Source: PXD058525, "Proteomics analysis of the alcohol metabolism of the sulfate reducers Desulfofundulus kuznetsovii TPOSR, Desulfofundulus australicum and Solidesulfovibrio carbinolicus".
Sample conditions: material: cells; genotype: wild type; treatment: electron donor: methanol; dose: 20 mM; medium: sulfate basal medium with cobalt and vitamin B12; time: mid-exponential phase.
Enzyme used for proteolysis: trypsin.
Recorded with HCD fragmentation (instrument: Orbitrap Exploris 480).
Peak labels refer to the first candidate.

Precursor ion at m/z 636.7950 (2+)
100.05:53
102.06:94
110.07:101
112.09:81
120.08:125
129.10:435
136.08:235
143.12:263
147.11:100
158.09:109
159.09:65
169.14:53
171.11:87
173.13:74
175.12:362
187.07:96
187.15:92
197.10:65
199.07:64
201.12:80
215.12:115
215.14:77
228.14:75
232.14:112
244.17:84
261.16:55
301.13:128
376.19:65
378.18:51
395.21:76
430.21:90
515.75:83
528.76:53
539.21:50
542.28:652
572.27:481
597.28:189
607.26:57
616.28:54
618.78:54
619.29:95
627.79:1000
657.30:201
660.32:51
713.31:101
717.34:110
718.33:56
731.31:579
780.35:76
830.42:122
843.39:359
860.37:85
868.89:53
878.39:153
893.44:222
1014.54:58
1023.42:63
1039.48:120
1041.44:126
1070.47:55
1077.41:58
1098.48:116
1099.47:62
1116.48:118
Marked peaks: 175.12 -> y1 +R; 232.14 -> y2 +G; 395.21 -> y3 +Y; 542.28 -> y4 +F; 657.30 -> y5 +D; 843.39 -> y6 +W; 528.76 -> y8++ +GR; 572.27 -> y9++ +S; 430.21 -> b4; 616.28 -> b5 +W; 731.31 -> b6 +D; 878.39 -> b7 +F; 1041.44 -> b8 +Y; 1098.48 -> b9 +G; 158.09 -> y1-NH3; 215.12 -> y2-NH3; 378.18 -> y3-NH3; 1039.48 -> y8-NH3; 199.07 -> b2-H2O; 713.31 -> b6-H2O; 860.37 -> b7-H2O; 1023.42 -> b8-H2O; 102.06 -> a1; 1070.47 -> a9; 627.79 -> p-H2O++; 112.09 -> R-NH3 immonium; 120.08 -> F immonium; 136.08 -> Y immonium; 159.09 -> W immonium
Proposed peptide: ESGRWDFYGR
Confidence: high
Elemental formula: C57H77N17O17
Calculated monoisotopic mass: 1271.5683 Da
Mass error: +5.6 ppm
Protein: Proline--tRNA ligase (proS, A0A4P6HQB2)
Position in protein: 82-91
Order taken from the database: G3-R4